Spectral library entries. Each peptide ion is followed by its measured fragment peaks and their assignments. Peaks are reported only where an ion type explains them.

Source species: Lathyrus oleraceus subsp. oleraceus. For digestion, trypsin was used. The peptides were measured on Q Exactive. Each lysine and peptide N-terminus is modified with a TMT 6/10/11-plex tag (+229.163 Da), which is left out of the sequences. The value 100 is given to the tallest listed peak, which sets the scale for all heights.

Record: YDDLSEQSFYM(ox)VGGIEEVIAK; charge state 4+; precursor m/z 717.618
> 120.0809 / 25 immonium F
> 136.0756 / 19 immonium Y
> 183.1127 / 3 LS-H2O internal
> 199.0711 / 5 SE-H2O internal
> 201.1232 / 3 LS internal
> 214.1184 / 3 VGG internal
> 217.0813 / 5 SE internal
> 219.1159 / 6 M(ox)V-CO internal
> 228.1341 / 3 GGI internal
> 229.1182 / 3 DL internal
> 230.1699 / 30 whole tag
> 241.0812 / 6 EE-H2O internal
> 243.1338 / 3 IE internal
> 247.1109 / 4 M(ox)V internal
> 259.0920 / 9 EE internal
> 304.1320 / 2 M(ox)VG internal
> 311.1060 / 8 YM(ox) internal
> 327.1300 / 4 SEQ-H2O internal
> 345.1398 / 3 SEQ internal
> 358.1601 / 2 EEV internal
> 376.2752 / 59 y1
> 393.2325 / 5 b1
> 447.3127 / 100 y2
> 458.1746 / 2 FYM(ox) internal
> 508.2597 / 12 b2
> 560.3967 / 57 y3
> 623.2866 / 70 b3
> 659.4642 / 13 y4
> 736.3716 / 35 b4
> 788.5051 / 5 y5
> 795.4064 / 5 a5
> 805.3935 / 33 b5-H2O
> 823.4028 / 28 b5
> 917.5508 / 4 y6
> 924.4493 / 6 a6
> 934.4372 / 9 b6-H2O
> 952.4457 / 27 b6
> 1080.5013 / 16 b7
> 1149.5266 / 45 b8-H2O
> 1167.5382 / 24 b8
> 1286.6136 / 4 a9
> 1296.5948 / 15 b9-H2O
> 1314.6057 / 9 b9
> 1477.6659 / 5 b10
Certainty: very high, 99%

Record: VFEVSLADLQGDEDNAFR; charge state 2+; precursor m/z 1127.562
> 120.0808 / 16 immonium F
> 158.0922 / 10 y1-NH3
> 175.1189 / 24 y1
> 230.1699 / 100 whole tag
> 300.1547 / 4 LAD internal
> 301.2436 / 32 a1
> 305.1609 / 9 y2-NH3
> 329.2384 / 29 b1
> 448.3126 / 7 a2
> 476.3075 / 20 b2
> 490.2421 / 6 y4-NH3
> 507.2670 / 33 y4
> 577.3536 / 18 a3
> 605.3491 / 50 b3
> 704.4185 / 12 b4
> 751.3353 / 18 y6
> 791.4481 / 22 b5
> 1164.5261 / 15 y10
Certainty: very high, 99%

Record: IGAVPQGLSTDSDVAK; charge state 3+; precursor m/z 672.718
> 171.0760 / 6 ST-H2O internal
> 189.0871 / 3 ST internal
> 203.0661 / 3 DS internal
> 217.0819 / 3 TD internal
> 226.1185 / 17 PQ internal
> 230.1701 / 32 whole tag
> 283.1399 / 21 PQG internal
> 315.2590 / 5 a1
> 343.2540 / 8 b1
> 376.2754 / 27 y1
> 396.2242 / 2 AVPQ internal
> 400.2755 / 12 b2
> 443.3178 / 14 a3
> 447.3127 / 47 y2
> 471.3129 / 69 b3
> 542.3864 / 22 a4
> 546.3811 / 20 y3
> 570.3811 / 100 b4
> 661.4078 / 8 y4
> 748.4402 / 11 y5
> 767.4963 / 3 a6
> 795.4913 / 10 b6
> 852.5135 / 27 b7
> 863.4666 / 7 y6
> 937.6034 / 3 a8
> 964.5180 / 4 y7
> 965.5987 / 3 b8
> 1051.5538 / 4 y8
Certainty: very high, 99%

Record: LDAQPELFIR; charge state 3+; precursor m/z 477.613
> 120.0809 / 11 immonium F
> 158.0926 / 3 y1-NH3
> 175.1188 / 22 y1
> 199.1079 / 10 PE-CO internal
> 209.0924 / 2 PE-H2O internal
> 215.1393 / 4 EL-CO internal
> 227.1024 / 22 PE internal
> 230.1702 / 31 whole tag
> 233.1642 / 12 LF-CO internal
> 243.1337 / 3 EL internal
> 261.1598 / 9 LF internal
> 271.1765 / 6 y2-NH3
> 288.2025 / 3 y2
> 315.2592 / 6 a1
> 340.1870 / 9 PEL internal
> 343.2544 / 16 b1
> 418.2436 / 3 y3-NH3
> 435.2709 / 14 y3
> 458.2809 / 100 b2
> 487.2563 / 4 PELF internal
> 501.3227 / 9 a3
> 529.3178 / 25 b3
> 548.3559 / 26 y4
> 629.3802 / 6 a4
> 640.3495 / 5 b4-NH3
> 657.3759 / 11 b4
> 659.3856 / 6 y5-H2O
> 677.3973 / 15 y5
> 774.4515 / 25 y6
Certainty: very high, 99%